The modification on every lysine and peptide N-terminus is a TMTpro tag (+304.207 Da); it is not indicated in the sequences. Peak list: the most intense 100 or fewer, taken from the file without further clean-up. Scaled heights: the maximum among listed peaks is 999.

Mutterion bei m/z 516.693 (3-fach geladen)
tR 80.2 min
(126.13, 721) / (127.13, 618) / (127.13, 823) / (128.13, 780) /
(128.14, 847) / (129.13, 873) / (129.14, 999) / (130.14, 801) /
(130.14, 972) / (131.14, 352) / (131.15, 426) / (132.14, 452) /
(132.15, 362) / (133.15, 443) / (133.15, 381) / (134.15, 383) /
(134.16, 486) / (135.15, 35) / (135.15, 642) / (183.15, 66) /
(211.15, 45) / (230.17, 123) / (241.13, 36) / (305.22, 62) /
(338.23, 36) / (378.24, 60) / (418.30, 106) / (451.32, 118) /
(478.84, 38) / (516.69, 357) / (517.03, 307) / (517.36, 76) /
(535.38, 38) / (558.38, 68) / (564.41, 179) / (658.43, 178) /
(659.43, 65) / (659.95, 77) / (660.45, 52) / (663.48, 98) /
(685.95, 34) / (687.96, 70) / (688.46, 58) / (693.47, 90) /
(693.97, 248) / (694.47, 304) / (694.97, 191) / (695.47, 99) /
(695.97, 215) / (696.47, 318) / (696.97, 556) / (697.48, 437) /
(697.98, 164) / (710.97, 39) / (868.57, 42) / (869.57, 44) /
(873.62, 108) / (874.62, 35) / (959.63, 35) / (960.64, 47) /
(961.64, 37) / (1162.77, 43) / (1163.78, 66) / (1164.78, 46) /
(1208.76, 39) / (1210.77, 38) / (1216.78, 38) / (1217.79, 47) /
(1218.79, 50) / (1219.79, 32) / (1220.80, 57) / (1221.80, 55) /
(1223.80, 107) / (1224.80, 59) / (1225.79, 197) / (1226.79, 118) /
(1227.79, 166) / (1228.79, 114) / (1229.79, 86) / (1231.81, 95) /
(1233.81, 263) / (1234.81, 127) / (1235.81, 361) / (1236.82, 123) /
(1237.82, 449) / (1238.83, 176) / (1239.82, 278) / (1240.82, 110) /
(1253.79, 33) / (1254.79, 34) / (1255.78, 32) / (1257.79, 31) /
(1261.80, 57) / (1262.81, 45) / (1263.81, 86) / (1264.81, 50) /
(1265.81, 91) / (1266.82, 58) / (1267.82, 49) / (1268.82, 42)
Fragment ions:
  129.14 reporter ion
  130.14 reporter ion
  129.13 reporter ion
  128.14 reporter ion
  127.13 reporter ion
  130.14 reporter ion
  128.13 reporter ion
  126.13 reporter ion
  135.15 reporter ion
  127.13 reporter ion
  134.16 reporter ion
  132.14 reporter ion
  133.15 reporter ion
  131.15 reporter ion
  134.15 reporter ion
  133.15 reporter ion
  132.15 reporter ion
  516.69 parent(3+)
  131.14 reporter ion
  517.03 parent(3+) 13C
  564.41 y2
  658.43 b3-17
  451.32 y1
  873.62 y5
  418.30 b1
  663.48 y3
  517.36 parent(3+) 13C2
  659.43 b3-17 13C
  305.22 intact tag
  378.24 b4-17(2+)
  869.57 b5-17 13C
  868.57 b5-17
  338.23 b3(2+)
  135.15 reporter ion
  874.62 y5 13C
Top hit: LTRPLVLK
Certainty: 0.99
Elemental formula: C60[13C]14H132N14[15N]4O16; Calculated monoisotopic mass: 1547.0420 Da; Backbone bonds with an ion: 5 of 7; From protein: Copine-3 (Cpne3, Q8BT60); Observed mass: 1547.057 Da; Residues the ladder does not order: T2-R3, P4-L5

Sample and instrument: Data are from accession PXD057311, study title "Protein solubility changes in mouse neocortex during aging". The sample material stems from Mus musculus. The digest was prepared with trypsin. The fragmentation method was HCD, and the measurements were made on Orbitrap Exploris 480.